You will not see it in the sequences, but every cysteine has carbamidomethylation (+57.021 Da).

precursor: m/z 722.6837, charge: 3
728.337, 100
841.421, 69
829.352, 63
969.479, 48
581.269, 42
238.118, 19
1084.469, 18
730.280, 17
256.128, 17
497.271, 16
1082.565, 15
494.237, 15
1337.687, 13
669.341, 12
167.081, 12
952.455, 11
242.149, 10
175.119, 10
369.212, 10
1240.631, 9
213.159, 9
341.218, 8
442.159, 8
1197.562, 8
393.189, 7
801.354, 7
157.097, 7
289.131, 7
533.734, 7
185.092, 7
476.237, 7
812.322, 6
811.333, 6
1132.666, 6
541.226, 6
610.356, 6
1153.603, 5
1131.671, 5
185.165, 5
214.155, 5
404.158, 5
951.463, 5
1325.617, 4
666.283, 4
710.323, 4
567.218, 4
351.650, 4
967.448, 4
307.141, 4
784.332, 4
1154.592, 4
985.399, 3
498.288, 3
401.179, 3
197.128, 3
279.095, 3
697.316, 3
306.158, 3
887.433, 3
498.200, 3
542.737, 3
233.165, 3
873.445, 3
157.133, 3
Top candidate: CKDYYVPSALQLFSTSMR
Match confidence: 99%
Other contenders: none close
Molecular formula: C96H148N24O29S2; Matched intensity: 88%; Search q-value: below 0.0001; Measured neutral mass: 2165.029 Da; Order not shown by the fragments: C1-K2
Ion assignments: internal-PS-CO (157.097); internal-PS-H2O (167.081); y1 (175.119); internal-PS (185.092); internal-VP (197.128); internal-LQ-CO (214.155); internal-PSA-H2O (238.118); internal-LQ (242.149); internal-PSA (256.128); internal-DY (279.095); b2 (289.131); y2 (306.158); internal-PSAL (369.212); y3 (393.189); b3 (404.158); internal-DYY (442.159); y4 (494.237); internal-PSALQ (497.271); b9-H2O 2+ (533.734); internal-DYYV (541.226); b9 2+ (542.737); b4 (567.218); y5 (581.269); internal-PSALQL (610.356); y12 2+ (669.341); y6-H2O (710.323); y6 (728.337); b5 (730.280); a6 (801.354); b6-H2O (811.333); b6-NH3 (812.322); b6 (829.352); y7 (841.421); b15 2+ (887.433); y8-H2O (951.463); y8-NH3 (952.455); y8 (969.479); y9 (1082.565); b9 (1084.469); y10 (1153.603); b10 (1197.562); y11 (1240.631); b11 (1325.617); y12 (1337.687)

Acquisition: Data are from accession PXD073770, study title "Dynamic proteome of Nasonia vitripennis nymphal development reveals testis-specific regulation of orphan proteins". Sample from Nasonia vitripennis. Digestion of the proteins employed trypsin. Data acquired on Q Exactive HF.